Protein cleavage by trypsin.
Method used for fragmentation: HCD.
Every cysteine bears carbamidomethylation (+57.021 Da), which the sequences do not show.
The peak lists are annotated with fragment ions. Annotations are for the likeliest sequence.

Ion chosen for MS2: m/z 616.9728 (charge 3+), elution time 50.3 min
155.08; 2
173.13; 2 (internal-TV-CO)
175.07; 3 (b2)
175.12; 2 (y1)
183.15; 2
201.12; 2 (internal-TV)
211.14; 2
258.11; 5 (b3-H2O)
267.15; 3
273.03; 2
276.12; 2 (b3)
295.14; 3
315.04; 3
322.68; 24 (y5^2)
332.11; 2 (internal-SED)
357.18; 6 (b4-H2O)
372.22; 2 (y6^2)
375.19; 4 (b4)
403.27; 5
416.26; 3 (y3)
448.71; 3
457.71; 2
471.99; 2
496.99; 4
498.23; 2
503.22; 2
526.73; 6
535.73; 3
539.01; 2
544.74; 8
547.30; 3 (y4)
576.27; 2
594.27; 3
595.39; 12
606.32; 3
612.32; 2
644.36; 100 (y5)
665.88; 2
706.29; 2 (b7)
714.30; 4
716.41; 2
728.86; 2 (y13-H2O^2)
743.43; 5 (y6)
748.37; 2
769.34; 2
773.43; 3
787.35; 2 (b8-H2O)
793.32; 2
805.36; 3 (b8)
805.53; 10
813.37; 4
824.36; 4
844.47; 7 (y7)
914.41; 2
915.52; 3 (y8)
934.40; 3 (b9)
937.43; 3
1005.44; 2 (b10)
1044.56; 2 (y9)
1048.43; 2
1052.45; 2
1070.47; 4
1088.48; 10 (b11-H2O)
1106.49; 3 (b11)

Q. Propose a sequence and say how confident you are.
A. SSTVSEDVEATVPMLQR
Probability: 99%

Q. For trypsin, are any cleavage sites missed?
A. Missed cleavages: none.

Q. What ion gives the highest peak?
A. The peak at m/z 644.36 belongs to y5, i.e. the last 5 residues (PMLQR), charge 1+.

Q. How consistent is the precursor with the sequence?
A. The computed m/z is 616.9718; the error is therefore +1.7 ppm.

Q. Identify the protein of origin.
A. Volume-regulated anion channel subunit LRRC8A (LRRC8A, Q8IWT6), residues 198 to 214.